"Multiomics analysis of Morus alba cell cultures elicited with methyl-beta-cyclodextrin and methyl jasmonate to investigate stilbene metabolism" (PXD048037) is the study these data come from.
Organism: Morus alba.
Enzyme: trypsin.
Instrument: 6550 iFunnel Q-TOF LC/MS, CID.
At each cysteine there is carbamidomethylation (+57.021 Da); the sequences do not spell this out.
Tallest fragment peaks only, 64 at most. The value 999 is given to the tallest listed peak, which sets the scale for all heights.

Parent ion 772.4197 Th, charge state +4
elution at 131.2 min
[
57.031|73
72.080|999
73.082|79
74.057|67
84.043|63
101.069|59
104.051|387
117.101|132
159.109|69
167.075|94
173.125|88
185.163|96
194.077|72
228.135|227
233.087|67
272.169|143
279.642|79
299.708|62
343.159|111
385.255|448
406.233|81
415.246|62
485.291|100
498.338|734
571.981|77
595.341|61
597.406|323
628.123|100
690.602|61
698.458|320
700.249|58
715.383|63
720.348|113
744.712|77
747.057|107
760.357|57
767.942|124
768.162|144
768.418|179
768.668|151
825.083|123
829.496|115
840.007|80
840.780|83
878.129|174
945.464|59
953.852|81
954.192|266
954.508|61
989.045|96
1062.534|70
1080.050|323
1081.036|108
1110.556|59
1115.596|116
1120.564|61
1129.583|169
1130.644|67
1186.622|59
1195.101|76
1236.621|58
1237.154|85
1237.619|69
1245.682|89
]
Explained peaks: {"immonium V": 72.080, "immonium V isotope": 73.082, "immonium Q-NH3": 84.043, "immonium Q": 101.069, "immonium M": 104.051, "b2": 228.135, "y2": 272.169, "b3": 343.159, "y3": 385.255, "y4": 498.338, "y5": 597.406, "y6": 698.458, "prec-NH3++++": 768.162, "prec-NH3++++ isotope": 768.418, "prec-NH3++++ 2nd isotope": 768.668, "y19++": 989.045}
Leading candidate: VQDLLLLDVTPLSQGLETAGGVM(+15.99)TVLIPR + a sodium ion in place of a proton (+21.982 Da) (site open)
Probability correct: 0.30
Next best: VQDLLLLDVTP(+15.99)LSQGLETAGGVMTVLIPR with a sodium ion in place of a proton (+21.982 Da); the site is not settled 0.10
Observed mass: 3085.650 Da